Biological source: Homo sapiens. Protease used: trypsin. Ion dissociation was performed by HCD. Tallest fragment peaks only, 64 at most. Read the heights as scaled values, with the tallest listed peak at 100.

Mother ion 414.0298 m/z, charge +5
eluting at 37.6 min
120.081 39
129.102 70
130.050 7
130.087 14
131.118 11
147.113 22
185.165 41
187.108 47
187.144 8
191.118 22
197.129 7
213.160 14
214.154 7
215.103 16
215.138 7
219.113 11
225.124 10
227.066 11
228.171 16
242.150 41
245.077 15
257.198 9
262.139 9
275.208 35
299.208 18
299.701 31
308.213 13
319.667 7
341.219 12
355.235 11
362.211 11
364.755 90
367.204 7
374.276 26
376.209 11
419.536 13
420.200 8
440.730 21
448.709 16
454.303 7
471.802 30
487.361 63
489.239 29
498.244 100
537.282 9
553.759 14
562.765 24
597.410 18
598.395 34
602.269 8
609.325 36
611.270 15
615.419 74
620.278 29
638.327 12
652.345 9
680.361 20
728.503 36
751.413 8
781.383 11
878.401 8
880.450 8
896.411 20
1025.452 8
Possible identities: {"VGKDHTLEDEDVIQIVKK": "99%"}
Modifications: none; Monoisotopic mass: 2065.1055 Da; Error: +3.4 ppm; Share of listed intensity explained: 79%; Cleavages seen: 13 of 17; Protein: Developmentally-regulated GTP-binding protein 1 (DRG1, Q9Y295); Position in protein: 350-367; Protein's organism: Homo sapiens
What each peak is: y1+ +K = 147.113 | y2+ +K = 275.208 | y3+ +V = 374.276 | y4+ +I = 487.361 | y5+ +Q = 615.419 | y5++ = 308.213 | y6+ +I = 728.503 | y6++ = 364.755 | y8++ +DV = 471.802 | b5+ = 537.282 | b6+ +T = 638.327 | b6++ = 319.667 | b7+ +L = 751.413 | b7++ = 376.209 | b8+ +E = 880.450 | b8++ = 440.730 | b9++ +D = 498.244 | b10++ +E = 562.765 | b11++ +D = 620.278 | y1-NH3+ = 130.087 | y5-NH3+ = 598.395 | y5-NH3++ = 299.701 | b7-H2O++ = 367.204 | b9-H2O++ = 489.239 | b10-H2O++ = 553.759 | b11-H2O++ = 611.270 | b14-H2O++ = 781.383 | a2+ = 129.102 | a3+ = 257.198 | internal-VI-CO = 185.165 | internal-DV-CO = 187.108 | internal-TL-CO = 187.144 | internal-TL-H2O = 197.129 | internal-VI = 213.160 | internal-IQ-CO = 214.154 | internal-DV = 215.103 | internal-TL = 215.138 | internal-ED-H2O = 227.066 | internal-VK = 228.171 | internal-IQ = 242.150 | internal-ED = 245.077 | internal-VIQ = 341.219 | internal-IQI = 355.235 | internal-VIQI = 454.303